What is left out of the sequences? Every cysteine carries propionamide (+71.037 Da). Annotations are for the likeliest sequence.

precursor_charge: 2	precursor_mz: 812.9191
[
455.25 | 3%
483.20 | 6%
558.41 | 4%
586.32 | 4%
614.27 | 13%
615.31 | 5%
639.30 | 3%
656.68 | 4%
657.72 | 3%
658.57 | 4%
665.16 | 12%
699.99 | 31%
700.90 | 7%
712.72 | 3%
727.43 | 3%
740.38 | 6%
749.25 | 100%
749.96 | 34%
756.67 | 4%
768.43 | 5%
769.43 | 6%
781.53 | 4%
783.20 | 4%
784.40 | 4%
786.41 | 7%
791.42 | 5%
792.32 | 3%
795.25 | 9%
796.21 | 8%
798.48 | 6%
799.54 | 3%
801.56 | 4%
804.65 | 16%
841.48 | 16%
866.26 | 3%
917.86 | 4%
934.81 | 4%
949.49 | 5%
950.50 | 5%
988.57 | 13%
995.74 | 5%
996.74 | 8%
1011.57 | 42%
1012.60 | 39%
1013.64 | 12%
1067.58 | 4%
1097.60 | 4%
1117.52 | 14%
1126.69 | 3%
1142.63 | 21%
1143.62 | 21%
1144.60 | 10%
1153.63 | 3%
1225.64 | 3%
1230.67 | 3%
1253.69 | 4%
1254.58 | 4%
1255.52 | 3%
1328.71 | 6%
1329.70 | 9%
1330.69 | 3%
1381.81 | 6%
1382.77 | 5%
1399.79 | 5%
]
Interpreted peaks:
558.41,y4+
1011.57,y8+
1142.63,y9+ +M
1328.71,y10+ +W
665.16,y10++
1399.79,y11+ +A
749.25,y12++ +P
483.20,b5+
614.27,b6+ +M
1067.58,b10+
1253.69,b11+ +W
455.25,a5+
586.32,a6+
615.31,b6+ iso1
1254.58,b11+ iso1
Possible sequences:
#1 GAPAWMPNEIWKPK, almost certain
PTMs: none | Molecular formula: C77H113N19O18S | Precursor error: +0.3 ppm | Bond coverage: 7 of 13 | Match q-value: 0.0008 | Neutral mass: 1623.824 Da | Stretches of unproven order: G1-A2, P7-I10, K12-K14

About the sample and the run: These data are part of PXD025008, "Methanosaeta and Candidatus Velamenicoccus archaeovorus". Metaproteomics of a methanogenic limonene-degrading enrichment culture containing Methanosaeta and the Omnitrophica (OP3) epibiont Candidatus Velamenicoccus archaeovorus, to study its predatory metabolism. Two replicate cultures were split by differential centrifugation into three cell fractions (10kS cells, 100S aggregates, 100S cells), each separated by SDS-PAGE into 10 gel slices. The peptides result from digestion with trypsin. Acquired on LTQ Orbitrap Velos with CID. Low-resolution MS/MS; allow 0.5 m/z on fragment masses.